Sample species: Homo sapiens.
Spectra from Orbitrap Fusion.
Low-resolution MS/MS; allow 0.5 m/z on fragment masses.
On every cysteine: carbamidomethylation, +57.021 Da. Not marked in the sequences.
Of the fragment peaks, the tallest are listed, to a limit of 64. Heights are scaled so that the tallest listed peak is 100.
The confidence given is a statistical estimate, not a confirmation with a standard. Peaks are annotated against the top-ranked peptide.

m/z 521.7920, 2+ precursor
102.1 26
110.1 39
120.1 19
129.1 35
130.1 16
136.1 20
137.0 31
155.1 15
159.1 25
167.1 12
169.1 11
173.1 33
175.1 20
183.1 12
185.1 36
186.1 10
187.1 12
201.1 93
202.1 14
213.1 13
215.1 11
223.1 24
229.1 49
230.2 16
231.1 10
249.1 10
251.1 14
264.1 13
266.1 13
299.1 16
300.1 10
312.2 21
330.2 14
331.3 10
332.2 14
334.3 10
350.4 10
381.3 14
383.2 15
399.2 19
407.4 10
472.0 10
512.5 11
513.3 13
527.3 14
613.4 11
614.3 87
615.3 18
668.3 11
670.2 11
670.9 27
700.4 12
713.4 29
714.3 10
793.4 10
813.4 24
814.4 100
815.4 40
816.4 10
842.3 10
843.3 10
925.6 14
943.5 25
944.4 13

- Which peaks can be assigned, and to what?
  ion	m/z
y1 +R(+10.01)	185.1
y3 +TL	399.2
y4 +Q	527.3
y5 +S	614.3
y6 +V	713.4
y7 +T	814.4
y8 +E	943.5
b2 +VE	229.1
b3 +T	330.2
y1-H2O	167.1
y3-H2O	381.3
b3-H2O	312.2
a2	201.1
y5 M+1	615.3
y6 M+1	714.3
y7 M+1	815.4
y8 M+1	944.4

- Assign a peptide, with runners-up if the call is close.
  1) VETVSQTLR(+10.01) | almost certain, 99%

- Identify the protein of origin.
  Rho GTPase-activating protein 18 (ARHGAP18, Q8N392), residues 152 to 160.

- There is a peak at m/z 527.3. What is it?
  m/z: 527.3 | Ion: y4 | Description: the last 4 residues (QTLR), charge 1+